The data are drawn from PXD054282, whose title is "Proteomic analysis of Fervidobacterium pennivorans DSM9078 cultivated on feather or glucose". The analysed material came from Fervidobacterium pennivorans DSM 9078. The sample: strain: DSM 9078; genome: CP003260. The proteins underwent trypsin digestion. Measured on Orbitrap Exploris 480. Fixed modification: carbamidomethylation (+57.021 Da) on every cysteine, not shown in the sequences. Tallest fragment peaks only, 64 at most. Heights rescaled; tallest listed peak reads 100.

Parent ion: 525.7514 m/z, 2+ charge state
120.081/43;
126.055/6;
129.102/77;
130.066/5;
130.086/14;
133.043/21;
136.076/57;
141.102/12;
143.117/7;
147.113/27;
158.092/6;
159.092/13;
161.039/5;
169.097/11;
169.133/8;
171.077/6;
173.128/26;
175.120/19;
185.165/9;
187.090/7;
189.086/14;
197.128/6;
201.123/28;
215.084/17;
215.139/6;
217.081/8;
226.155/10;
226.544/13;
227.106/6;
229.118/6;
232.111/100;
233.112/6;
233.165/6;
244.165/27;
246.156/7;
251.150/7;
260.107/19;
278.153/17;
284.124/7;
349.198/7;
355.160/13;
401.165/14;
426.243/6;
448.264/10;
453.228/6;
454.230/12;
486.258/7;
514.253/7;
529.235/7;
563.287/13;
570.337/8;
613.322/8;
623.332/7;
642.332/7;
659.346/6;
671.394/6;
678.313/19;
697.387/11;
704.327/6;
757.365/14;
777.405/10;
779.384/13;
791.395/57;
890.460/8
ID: CVIDDGLMK
ID confidence: 99%
Mods: only the fixed ones
Elemental formula: C43H75N11O15S2
Theoretical neutral mass: 1049.4886 Da
Intensity explained: 41%
Cleavages seen: 7 of 8
From protein: Glutamate--tRNA ligase (gltX, H9UAR2)
Residues: 203-211
Protein's organism: Fervidobacterium pennivorans
Measured neutral mass: 1049.488 Da
Cleavage: one end was not made by the enzyme
Order not fixed by the main ion series: G6-L7
Peaks accounted for: y(1)+ +K at 147.113, y(2)+ +M at 278.153, y(4)+ +GL at 448.264, y(5)+ +D at 563.287, y(6)+ +D at 678.313, y(7)+ +I at 791.395, y(8)+ +V at 890.460, b(2)+ +CV at 260.107, y(1)-H2O+ at 129.102, y(1)-NH3+ at 130.086, a(1)+ at 133.043, a(2)+ at 232.111, int(IDDG) at 401.165